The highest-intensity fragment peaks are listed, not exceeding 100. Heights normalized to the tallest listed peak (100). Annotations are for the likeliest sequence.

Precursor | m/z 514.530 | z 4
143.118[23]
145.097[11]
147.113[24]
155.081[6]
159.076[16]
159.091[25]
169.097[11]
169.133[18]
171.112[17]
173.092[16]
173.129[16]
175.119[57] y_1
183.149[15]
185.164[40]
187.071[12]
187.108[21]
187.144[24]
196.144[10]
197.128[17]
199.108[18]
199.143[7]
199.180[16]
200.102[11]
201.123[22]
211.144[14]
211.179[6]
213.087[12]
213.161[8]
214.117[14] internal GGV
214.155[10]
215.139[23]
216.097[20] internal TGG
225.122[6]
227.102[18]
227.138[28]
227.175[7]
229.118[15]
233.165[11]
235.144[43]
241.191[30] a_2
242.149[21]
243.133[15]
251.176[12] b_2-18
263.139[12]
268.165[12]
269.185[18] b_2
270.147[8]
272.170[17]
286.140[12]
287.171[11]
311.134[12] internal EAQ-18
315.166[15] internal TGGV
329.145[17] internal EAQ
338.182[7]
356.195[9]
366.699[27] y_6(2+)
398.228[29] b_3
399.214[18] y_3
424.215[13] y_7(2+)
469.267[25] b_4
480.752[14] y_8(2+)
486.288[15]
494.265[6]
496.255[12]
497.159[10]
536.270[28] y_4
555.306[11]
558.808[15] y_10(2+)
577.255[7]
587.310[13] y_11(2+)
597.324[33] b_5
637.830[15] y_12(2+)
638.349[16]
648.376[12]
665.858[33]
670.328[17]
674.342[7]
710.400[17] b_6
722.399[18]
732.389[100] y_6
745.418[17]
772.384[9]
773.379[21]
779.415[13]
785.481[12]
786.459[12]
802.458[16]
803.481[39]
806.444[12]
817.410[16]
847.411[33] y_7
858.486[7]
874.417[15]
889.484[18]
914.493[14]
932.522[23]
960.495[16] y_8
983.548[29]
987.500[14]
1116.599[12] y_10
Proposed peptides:
- (ac)-LLEAQIATGGVIDPVHSHR: 99%
Modifications: acetylation on the N-terminus
Bonds covered: 14 of 18
Order not fixed by the main ion series: L1-L2, G10-V11, P14-V15, S17-H18

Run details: The analysed material came from Homo sapiens. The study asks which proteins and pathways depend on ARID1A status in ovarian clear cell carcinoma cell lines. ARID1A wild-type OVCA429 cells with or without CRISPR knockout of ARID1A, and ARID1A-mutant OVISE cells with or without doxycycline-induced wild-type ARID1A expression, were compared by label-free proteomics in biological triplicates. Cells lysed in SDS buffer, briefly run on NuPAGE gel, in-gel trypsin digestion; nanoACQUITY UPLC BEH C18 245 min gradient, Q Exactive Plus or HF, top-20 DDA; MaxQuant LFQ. Recorded for this sample: strain: OVISE; material: cultured cells; genotype: ARID1A mutant with tet-inducible wild-type ARID1A; treatment: vehicle (DMSO); time: 96 h; medium: RPMI 1640 with 10% fetal calf serum. Proteins were cut into peptides with trypsin. Fragmentation type: HCD.